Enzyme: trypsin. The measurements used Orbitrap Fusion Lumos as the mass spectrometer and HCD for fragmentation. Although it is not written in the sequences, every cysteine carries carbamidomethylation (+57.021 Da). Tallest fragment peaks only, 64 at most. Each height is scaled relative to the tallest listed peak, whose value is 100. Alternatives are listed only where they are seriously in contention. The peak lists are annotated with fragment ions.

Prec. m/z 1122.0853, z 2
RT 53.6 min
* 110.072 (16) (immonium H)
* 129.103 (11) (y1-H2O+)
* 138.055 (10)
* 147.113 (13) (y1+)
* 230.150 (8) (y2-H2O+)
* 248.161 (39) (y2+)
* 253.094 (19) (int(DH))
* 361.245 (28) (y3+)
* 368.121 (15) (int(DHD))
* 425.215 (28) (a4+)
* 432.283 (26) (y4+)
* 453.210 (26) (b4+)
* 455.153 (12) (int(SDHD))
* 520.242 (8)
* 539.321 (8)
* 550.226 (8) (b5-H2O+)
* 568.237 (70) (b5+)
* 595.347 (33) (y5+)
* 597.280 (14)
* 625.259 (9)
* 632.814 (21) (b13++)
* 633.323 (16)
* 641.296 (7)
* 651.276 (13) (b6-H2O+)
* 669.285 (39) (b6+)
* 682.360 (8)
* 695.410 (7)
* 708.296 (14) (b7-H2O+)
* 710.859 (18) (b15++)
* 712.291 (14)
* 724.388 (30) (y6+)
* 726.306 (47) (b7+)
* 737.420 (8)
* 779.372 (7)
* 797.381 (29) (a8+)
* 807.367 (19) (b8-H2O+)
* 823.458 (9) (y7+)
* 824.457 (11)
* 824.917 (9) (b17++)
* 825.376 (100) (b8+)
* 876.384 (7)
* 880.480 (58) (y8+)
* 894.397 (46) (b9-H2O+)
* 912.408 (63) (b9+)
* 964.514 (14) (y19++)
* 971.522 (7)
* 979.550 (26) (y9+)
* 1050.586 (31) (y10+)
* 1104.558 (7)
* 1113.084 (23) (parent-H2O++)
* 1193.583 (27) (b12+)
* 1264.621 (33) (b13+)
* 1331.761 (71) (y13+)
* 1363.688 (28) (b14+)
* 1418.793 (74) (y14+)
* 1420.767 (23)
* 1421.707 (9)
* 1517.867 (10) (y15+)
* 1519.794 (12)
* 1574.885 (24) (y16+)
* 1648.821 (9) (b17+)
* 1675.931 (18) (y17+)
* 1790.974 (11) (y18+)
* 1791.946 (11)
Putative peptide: LSDHDTGVSPLAAVGVEYALTK [very strong]
Calculated monoisotopic mass: 2242.1481 Da
Precursor mass error: +3.5 ppm
Share of listed intensity explained: 86%
Measured neutral mass: 2242.156 Da
Residues the ladder does not order: L1-D3, P10-A12